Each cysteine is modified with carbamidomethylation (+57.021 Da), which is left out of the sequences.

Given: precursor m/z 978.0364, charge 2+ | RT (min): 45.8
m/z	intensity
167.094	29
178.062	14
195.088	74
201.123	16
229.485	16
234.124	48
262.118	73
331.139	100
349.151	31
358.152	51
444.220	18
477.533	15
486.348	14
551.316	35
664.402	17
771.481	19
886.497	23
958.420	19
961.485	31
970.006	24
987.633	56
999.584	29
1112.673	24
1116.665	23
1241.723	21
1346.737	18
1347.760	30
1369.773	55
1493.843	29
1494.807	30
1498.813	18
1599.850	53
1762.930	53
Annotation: 551.316 = y4, 664.402 = y5, 987.633 = y8, 1116.665 = y9, 1346.737 = y11, 1493.843 = y12, 262.118 = b2, 349.151 = b3, 331.139 = b3-H2O, 444.220 = b4-H2O, 234.124 = a2, 201.123 = internal SI
Likeliest peptide: NFSIFTEEPLLLYQIK
ID confidence: very strong, 99%
Next best: none in contention
Formula: C94H143N19O26; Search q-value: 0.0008; Residues whose order the peaks leave open: N1-F2, T6-E7, P9-L11, Y13-K16

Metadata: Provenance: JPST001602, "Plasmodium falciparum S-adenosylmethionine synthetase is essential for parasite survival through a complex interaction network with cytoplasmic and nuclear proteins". The digesting enzyme was trypsin. The data were collected using HCD fragmentation.